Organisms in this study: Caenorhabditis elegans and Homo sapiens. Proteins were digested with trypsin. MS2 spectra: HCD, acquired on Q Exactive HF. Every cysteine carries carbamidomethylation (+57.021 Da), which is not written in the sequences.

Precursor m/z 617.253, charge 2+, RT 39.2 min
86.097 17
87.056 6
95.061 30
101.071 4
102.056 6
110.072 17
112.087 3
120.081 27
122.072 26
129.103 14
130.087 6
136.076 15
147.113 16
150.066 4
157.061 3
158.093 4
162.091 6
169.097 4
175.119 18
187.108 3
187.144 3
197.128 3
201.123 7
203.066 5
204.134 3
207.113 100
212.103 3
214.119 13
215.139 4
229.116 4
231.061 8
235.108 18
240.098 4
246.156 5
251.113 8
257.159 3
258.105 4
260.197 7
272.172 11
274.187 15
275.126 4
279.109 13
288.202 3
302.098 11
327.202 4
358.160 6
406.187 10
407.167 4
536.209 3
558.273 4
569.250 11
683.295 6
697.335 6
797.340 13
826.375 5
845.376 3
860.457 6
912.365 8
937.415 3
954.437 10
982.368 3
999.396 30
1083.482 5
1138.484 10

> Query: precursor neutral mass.
With 1.00728 as the proton mass, (m/z − 1.00728) × 2 = 1232.491 Da.

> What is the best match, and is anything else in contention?
SFSDNNYCRA
Estimated confidence: high
Competing matches: none close

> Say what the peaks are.
  246.16 y(2)
  406.19 y(3)
  569.25 y(4)
  683.30 y(5)
  797.34 y(6)
  912.37 y(7)
  999.40 y(8)
  235.11 b(2)
  982.37 y(8)-NH3
  207.11 a(2)
  87.06 imm(N)
  112.09 imm(R-NH3)
  120.08 imm(F)
  136.08 imm(Y)

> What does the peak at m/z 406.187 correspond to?
Ion y(3) is the peak at m/z 406.187: the last 3 residues (CRA), charge 1+.